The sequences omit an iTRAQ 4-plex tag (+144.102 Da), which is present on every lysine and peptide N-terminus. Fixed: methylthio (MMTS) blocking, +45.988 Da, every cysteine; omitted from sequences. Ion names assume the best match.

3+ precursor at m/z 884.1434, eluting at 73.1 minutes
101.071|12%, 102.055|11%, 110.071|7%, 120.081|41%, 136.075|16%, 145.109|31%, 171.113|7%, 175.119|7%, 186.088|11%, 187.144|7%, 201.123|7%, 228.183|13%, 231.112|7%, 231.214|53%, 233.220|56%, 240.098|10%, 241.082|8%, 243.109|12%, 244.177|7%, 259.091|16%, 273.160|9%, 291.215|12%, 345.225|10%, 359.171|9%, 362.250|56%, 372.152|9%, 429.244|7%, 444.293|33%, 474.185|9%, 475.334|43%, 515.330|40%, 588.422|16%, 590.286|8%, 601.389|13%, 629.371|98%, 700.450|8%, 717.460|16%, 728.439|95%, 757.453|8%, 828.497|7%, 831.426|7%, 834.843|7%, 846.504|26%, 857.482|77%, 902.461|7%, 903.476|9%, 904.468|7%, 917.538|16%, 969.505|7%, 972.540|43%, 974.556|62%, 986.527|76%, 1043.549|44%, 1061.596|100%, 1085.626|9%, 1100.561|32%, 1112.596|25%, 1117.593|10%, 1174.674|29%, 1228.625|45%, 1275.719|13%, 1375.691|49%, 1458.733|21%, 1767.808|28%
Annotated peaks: 101.071 immonium Q | 102.055 immonium E | 120.081 immonium F | 145.109 intact tag | 171.113 int. VA | 186.088 int. AN | 201.123 int. TV | 241.082 int. EE-H2O | 243.109 int. GGQ | 244.177 b1 | 259.091 int. EE | 345.225 b2 | 362.250 y2 | 372.152 int. EGGQ | 444.293 b3 | 475.334 y3 | 515.330 b4 | 588.422 y4 | 629.371 b5 | 700.450 a6 | 717.460 y5 | 728.439 b6 | 828.497 y6-H2O | 846.504 y6 | 857.482 b7 | 917.538 y7 | 969.505 b8-NH3 | 974.556 y8 | 986.527 b8 | 1043.549 b9 | 1061.596 y9 | 1100.561 b10 | 1174.674 y10 | 1228.625 b11 | 1275.719 y11 | 1375.691 b12 | 1458.733 b13-H2O
Candidates: {"VTVANVEEGGQFTISGAEEILKA": "99%"}
Elemental formula: C111[13C]6H192N28[15N]2O39
Monoisotopic mass: 2649.4105 Da

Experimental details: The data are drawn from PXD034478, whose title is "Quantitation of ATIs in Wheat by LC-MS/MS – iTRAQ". Species in the dataset: Triticum aestivum and Triticum turgidum subsp. durum. Proteolysis was carried out with trypsin. Mass spectrometer used: Q Exactive HF.